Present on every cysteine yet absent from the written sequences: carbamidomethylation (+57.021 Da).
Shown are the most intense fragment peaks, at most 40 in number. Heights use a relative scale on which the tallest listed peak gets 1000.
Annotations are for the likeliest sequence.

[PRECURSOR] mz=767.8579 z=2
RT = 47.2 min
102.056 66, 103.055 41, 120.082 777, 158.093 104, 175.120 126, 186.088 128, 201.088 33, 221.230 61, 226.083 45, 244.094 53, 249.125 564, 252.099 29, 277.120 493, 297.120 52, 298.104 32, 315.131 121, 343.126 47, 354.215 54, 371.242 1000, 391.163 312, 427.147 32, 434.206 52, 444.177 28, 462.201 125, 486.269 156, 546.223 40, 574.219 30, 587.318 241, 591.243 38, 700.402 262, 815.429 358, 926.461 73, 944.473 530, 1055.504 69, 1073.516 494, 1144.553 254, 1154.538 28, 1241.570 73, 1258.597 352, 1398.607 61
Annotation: 102.056 [imm. E], 120.082 [imm. F], 158.093 [y1-NH3], 175.120 [y1], 186.088 [internal-NA], 201.088 [internal-AE], 226.083 [internal-EN-H2O], 244.094 [internal-EN], 249.125 [a2], 277.120 [b2], 297.120 [internal-ENA-H2O], 315.131 [internal-ENA], 354.215 [y3-NH3], 371.242 [y3], 391.163 [b3], 434.206 [a4], 444.177 [internal-ENAE], 462.201 [b4], 486.269 [y4], 574.219 [b5-NH3], 587.318 [y5], 591.243 [b5], 700.402 [y6], 815.429 [y7], 926.461 [y8-H2O], 944.473 [y8], 1055.504 [y9-H2O], 1073.516 [y9], 1144.553 [y10], 1241.570 [y11-NH3], 1258.597 [y11]
Best hit: FENAEEDLTDPVR [almost certain]
Modifications: none
Elemental formula: C65H99N17O26
Calculated monoisotopic mass: 1533.6947 Da
Precursor error: +4.3 ppm
Bonds covered: 10 of 12
From protein: Spectrin alpha chain, non-erythrocytic 1 (SPTAN1, Q13813)
Observed mass: 1533.701 Da

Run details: Sample from Homo sapiens. Recorded for this sample: material: kidney tissue; method: LC-MS/MS, Q Exactive HF. Note that fragmentation was by HCD.